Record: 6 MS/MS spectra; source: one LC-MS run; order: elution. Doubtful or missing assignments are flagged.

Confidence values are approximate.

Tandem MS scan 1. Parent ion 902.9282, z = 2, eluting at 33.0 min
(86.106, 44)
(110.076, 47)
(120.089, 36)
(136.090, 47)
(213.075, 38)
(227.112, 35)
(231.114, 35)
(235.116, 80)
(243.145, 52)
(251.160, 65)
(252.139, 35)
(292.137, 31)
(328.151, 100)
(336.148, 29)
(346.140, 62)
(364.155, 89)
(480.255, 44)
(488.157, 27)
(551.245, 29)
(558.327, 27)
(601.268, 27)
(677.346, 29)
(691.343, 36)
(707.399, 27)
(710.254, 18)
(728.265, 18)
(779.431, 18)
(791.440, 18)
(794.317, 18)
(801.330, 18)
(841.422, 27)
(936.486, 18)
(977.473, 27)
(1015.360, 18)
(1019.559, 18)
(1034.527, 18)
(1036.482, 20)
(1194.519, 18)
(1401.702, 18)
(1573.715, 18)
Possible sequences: unknown

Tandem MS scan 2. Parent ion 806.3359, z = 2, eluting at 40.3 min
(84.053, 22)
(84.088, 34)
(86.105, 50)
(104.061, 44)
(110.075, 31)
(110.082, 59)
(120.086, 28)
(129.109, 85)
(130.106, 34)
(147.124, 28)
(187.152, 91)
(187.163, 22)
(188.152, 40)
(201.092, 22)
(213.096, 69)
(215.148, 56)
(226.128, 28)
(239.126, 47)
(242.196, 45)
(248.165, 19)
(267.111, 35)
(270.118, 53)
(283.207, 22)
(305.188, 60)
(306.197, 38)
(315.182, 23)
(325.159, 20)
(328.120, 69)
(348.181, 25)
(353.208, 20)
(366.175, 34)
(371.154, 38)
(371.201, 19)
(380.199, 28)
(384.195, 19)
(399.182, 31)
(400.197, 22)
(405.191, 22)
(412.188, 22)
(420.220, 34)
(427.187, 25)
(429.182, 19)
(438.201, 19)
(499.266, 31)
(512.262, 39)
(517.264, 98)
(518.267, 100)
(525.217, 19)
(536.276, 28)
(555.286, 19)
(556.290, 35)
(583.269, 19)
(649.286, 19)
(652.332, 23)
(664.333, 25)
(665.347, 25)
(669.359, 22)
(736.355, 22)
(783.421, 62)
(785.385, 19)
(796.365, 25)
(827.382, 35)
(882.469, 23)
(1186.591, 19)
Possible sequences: unknown

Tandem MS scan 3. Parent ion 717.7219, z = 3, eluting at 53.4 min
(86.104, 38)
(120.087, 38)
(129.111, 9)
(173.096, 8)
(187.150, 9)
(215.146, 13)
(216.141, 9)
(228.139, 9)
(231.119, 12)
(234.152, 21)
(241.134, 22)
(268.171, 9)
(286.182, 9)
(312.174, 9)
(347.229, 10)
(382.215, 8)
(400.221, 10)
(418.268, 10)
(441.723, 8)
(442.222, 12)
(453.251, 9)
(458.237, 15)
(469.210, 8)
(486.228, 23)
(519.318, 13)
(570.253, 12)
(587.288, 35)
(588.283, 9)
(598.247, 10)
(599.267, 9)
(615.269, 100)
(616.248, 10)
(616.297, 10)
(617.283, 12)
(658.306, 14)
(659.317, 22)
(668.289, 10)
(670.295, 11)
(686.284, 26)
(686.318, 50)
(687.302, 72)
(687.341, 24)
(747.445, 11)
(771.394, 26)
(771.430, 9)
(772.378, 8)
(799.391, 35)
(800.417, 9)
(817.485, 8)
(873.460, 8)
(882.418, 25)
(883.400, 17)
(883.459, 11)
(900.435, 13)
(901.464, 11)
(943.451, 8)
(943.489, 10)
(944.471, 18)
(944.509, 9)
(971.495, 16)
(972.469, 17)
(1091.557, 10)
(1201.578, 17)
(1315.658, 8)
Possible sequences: no reliable match

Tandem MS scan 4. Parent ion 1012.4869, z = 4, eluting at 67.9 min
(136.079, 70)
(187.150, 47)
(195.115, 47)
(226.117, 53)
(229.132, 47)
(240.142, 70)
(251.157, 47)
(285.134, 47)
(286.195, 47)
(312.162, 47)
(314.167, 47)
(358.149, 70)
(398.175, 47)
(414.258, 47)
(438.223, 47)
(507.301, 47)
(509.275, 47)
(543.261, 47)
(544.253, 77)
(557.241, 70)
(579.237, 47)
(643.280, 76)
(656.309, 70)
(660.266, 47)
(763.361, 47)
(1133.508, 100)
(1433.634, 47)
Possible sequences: unassigned

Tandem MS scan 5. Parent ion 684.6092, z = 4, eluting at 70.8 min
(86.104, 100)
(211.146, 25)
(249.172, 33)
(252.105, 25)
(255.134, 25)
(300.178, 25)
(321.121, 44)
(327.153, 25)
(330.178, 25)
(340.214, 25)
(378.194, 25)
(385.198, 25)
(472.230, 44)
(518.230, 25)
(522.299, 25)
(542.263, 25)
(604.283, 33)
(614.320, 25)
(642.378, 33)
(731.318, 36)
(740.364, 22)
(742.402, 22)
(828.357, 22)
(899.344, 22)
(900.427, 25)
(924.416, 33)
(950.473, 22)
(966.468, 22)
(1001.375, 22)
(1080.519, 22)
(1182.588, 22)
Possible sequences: unidentified

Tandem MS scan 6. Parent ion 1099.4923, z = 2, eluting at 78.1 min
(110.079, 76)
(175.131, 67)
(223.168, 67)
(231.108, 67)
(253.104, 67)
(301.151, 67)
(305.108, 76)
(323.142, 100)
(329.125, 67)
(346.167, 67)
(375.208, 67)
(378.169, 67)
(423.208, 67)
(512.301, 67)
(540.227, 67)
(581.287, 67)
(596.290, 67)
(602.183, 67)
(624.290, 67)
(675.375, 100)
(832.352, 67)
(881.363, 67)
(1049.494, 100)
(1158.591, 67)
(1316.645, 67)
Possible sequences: unknown

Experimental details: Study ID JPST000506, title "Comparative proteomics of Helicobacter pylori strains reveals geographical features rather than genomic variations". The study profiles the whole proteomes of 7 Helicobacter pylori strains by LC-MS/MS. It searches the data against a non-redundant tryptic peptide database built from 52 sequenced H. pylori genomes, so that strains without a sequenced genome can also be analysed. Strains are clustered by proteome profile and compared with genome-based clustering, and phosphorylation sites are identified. The sample: organism: Helicobacter pylori. Digest: trypsin.